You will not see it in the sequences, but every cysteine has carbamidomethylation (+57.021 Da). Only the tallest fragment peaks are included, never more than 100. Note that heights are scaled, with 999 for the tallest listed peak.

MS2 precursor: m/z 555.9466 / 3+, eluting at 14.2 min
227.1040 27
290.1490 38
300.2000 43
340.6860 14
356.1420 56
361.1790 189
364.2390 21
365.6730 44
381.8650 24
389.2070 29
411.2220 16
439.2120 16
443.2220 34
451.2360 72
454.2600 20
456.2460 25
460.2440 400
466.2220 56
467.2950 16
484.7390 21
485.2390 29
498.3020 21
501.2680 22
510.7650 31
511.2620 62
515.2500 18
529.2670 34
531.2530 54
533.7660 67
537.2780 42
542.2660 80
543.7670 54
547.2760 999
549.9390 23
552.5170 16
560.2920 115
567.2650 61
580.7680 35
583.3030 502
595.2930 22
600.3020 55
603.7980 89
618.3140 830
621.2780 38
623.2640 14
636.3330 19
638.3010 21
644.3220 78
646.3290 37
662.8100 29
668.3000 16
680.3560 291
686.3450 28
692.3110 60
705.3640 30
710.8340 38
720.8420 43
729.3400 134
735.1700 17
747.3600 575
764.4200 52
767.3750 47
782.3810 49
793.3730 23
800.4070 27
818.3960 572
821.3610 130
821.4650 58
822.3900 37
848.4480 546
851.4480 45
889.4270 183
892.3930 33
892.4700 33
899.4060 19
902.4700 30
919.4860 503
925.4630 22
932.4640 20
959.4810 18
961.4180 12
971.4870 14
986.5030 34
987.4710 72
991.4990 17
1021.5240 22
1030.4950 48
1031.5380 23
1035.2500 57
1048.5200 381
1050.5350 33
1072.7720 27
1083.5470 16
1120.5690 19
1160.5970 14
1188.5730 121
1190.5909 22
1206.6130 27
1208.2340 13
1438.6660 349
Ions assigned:
290.1490	y2
340.6860	b6^2+
356.1420	internal PEE
361.1790	y3
365.6730	y7-NH3^2+
389.2070	b7^2+
443.2220	y4-NH3
451.2360	b9-H2O^2+
454.2600	b4
460.2440	y4
466.2220	internal PPAAE
484.7390	y10-H2O^2+
485.2390	y10-NH3^2+
529.2670	y5-H2O
533.7660	y11-NH3^2+
542.2660	y11^2+
547.2760	y5
549.9390	p-H2O^3+
560.2920	b11^2+
583.3030	b5
595.2930	b12-NH3^2+
600.3020	y6-H2O
603.7980	b12^2+
618.3140	y6
621.2780	internal PEEPPA
644.3220	b13-H2O^2+
662.8100	y13-NH3^2+
680.3560	b6
710.8340	y14-H2O^2+
729.3400	y7-H2O
747.3600	y7
818.3960	y8
848.4480	b8
889.4270	y9
902.4700	b9-NH3
919.4860	b9
986.5030	y10
1030.4950	b10-H2O
1048.5200	b10
1083.5470	y11
1188.5730	b12-H2O
1206.6130	b12
1438.6660	y14
Best hit: KVPEEPPAAEASVADR
Assignment confidence: 99%
Runners-up: none found
Mods: none
Calculated monoisotopic mass: 1664.8370 Da
Error: -11.4 ppm
Share of listed intensity explained: 81%
Cleavages seen: 12 of 15
Taxon: Periconia digitata
Measured neutral mass: 1664.818 Da
Termini: one end was not made by the enzyme
Order not shown by the fragments: K1-V2, P3-E4, D15-R16

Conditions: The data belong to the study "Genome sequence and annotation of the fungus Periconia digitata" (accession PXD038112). The sample under study is from Periconia digitata. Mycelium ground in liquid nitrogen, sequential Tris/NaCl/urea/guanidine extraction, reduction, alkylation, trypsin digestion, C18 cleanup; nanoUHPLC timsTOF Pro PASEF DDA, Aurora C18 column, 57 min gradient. Experimental condition: strain: Y3 (CNCM I-4278); material: mycelium. Digest: trypsin. Data acquired on timsTOF Pro.